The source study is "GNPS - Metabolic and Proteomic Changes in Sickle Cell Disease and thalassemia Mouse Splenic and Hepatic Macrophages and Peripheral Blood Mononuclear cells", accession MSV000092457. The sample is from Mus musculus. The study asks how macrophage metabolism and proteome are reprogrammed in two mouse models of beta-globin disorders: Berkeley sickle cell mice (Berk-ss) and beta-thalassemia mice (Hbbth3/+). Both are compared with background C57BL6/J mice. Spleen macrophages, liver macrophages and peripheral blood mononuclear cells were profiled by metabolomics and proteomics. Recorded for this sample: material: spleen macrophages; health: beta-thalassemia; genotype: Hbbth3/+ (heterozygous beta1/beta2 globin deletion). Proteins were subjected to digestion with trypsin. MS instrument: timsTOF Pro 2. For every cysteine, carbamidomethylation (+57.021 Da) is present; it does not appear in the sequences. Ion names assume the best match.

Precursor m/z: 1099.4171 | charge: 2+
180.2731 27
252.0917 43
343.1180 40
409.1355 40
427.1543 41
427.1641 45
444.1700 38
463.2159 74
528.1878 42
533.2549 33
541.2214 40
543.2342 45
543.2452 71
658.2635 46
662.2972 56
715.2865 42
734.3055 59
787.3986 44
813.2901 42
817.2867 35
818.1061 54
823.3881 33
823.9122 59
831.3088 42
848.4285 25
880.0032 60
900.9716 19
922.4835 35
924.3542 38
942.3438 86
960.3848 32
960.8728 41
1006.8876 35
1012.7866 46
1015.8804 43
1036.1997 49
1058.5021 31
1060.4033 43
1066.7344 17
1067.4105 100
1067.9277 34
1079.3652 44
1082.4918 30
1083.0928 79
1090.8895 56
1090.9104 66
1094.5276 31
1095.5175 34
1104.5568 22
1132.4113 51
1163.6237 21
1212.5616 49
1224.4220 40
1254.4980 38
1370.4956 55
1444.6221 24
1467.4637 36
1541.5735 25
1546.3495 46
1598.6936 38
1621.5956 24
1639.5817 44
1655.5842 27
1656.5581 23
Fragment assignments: 444.17 [b4] | 533.25 [y5] | 543.25 [b5] | 658.26 [b6] | 662.30 [y6] | 715.29 [b7] | 813.29 [b8-NH3] | 942.34 [y17(2+)] | 1067.41 [y9] | 1090.91 [prec-NH3(2+)] | 1655.58 [y15]
ID: ENAEVDGDDDAEEM(ox)EAKAED - 90%
Precursor mass error: +3.3 ppm
Intensity explained: 22%
Cleavages seen: 8 of 19
Protein: Eukaryotic translation initiation factor 2 subunit 1 (Eif2s1, Q6ZWX6)
Position in protein: 296-315
Protein's organism: Mus musculus
Precursor neutral mass: 2196.820 Da
Residues the ladder does not order: E1-A3, D8-A11, E12-M14, A16-D20